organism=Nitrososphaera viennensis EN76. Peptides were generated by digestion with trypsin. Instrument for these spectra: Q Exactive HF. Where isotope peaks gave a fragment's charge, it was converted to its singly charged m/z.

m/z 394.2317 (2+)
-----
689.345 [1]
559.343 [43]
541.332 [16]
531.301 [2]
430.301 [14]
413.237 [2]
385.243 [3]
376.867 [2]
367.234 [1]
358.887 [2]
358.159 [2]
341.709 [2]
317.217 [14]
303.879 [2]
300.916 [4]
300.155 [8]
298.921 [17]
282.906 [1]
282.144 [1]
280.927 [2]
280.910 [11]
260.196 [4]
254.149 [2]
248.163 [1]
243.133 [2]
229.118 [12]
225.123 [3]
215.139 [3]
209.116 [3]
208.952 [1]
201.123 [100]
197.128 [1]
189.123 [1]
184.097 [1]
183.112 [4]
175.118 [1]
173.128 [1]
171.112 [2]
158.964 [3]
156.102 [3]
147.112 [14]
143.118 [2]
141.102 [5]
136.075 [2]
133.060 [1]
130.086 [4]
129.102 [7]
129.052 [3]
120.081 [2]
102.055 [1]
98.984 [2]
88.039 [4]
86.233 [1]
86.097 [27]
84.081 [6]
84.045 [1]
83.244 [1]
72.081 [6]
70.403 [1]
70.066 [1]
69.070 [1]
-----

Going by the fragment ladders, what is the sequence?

Converting the precursor at m/z 394.2317 (2+) to neutral mass gives 786.449 Da.

y ions read from the C-terminal end; the starting point is water plus a proton (19.018):
y1 147.112: +128.094 = K
y2 260.196: +113.084 = L/I
y3 317.217: +57.021 = G
y4 430.301: +113.084 = L/I
y5 559.343: +129.042 = E
Interval from the last y ion to the full peptide (MH+): 228.11 = tentatively D + L/I, or E + V, or M + P, order unknown

Start at 1.007 (a proton) and follow the b series from the N-terminus:
b2 229.118: +228.111 = tentatively D + L/I, or E + V, or M + P, order unknown
b3 358.159: +129.041 = E

Sequence with mass gaps: (228.111 Da)ELGLK. L is written for L/I.

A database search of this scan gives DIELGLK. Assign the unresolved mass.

228.111: DI, 228.111 by calculation
Peptide mass: 786.449 Da (calculated).

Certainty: 99%
Annotation: {"84.05": "imm E-H2O", "84.08": "imm K-NH3", "86.10": "imm L/I", "88.04": "a1", "102.06": "imm E", "129.10": "y1-H2O", "130.09": "y1-NH3", "143.12": "LG-CO internal", "147.11": "y1", "171.11": "LG internal", "201.12": "a2", "215.14": "IE-CO internal", "225.12": "IE-H2O internal", "229.12": "b2", "243.13": "IE internal", "260.20": "y2", "282.14": "ELG-H2O internal", "300.16": "ELG internal", "317.22": "y3", "358.16": "b3", "413.24": "IELG internal", "430.30": "y4", "541.33": "y5-H2O", "559.34": "y5"}